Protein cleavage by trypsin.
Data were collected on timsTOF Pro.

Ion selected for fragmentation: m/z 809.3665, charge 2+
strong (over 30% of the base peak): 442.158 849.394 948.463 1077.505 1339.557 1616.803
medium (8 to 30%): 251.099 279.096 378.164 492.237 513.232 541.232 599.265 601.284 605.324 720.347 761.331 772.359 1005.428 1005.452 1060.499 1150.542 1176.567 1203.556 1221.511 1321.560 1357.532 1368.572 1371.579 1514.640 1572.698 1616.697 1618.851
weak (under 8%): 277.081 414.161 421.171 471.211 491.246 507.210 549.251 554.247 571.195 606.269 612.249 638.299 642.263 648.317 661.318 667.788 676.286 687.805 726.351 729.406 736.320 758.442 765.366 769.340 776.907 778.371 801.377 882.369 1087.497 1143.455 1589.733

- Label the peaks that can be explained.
  a2 251.099, b2 279.096, int. DYV 378.164, a3 414.161, b3 442.158, int. YVEV 491.246, y4 492.237, int. DYVE 507.210, a4 513.232, b4 541.232, y5 605.324, y11-H2O 2+ 661.318, y6 720.347, b6 769.340, y7 849.394, y8 948.463, y9 1077.505, y10 1176.567

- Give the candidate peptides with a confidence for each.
  YDYVEVEDISETR 99%

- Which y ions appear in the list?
  y4, y5, y6, y7, y8, y9 and y10.

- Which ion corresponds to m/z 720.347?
  The ion observed at m/z 720.347 is y6. It represents the last 6 residues (DISETR), charge 1+.

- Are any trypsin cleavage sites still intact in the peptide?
  There are none.

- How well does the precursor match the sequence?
  m/z calculated: 809.3676. Resulting error: -1.3 ppm.